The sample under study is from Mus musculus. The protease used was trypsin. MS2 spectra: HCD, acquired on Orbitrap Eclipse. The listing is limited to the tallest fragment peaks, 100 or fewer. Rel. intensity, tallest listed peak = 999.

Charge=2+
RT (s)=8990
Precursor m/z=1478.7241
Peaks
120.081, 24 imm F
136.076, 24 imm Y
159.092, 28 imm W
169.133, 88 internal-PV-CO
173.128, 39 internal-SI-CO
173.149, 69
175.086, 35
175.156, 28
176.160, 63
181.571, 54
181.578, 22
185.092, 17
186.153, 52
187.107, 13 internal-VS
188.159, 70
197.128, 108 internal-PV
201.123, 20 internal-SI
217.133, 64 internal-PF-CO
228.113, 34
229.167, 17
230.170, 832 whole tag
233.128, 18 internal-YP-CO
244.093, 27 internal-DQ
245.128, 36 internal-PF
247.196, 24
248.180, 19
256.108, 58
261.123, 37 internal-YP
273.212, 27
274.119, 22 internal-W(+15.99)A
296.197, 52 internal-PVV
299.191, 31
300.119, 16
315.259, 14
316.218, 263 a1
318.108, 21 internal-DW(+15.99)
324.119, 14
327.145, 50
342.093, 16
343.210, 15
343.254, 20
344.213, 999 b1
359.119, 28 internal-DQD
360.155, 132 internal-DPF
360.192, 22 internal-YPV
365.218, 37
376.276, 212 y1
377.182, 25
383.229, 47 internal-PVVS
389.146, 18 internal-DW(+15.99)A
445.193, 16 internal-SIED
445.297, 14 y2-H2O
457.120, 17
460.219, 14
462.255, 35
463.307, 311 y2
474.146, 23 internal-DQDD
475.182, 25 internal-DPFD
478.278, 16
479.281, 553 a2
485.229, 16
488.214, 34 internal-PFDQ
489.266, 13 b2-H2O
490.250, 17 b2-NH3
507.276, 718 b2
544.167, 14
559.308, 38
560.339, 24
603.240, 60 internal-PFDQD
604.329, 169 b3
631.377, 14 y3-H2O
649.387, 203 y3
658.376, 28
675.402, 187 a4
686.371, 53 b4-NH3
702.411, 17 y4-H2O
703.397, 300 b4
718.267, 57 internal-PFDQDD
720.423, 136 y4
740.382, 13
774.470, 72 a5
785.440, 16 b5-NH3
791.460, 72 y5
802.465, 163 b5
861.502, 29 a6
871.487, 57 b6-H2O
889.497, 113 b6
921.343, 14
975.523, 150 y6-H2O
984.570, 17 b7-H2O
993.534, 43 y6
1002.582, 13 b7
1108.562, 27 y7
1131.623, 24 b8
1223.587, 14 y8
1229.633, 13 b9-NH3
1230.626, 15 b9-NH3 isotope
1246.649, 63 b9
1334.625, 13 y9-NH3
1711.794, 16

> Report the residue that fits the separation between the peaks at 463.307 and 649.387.
The match is tryptophan (W): gap 186.080, residue mass 186.079.

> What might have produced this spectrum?
(+229.16)-NYPVVSIEDPFDQDDW(+15.99)AAWSK(+229.16)
Match confidence: 90%

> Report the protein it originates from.
Gamma-enolase (Eno2, P17183), residues 286 to 306.

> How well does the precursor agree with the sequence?
Referenced to the computed m/z of 1478.7239, the error is +0.1 ppm.

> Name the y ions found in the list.
y1, y2, y3, y4, y5, y6, y7 and y8.

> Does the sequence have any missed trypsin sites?
No missed sites.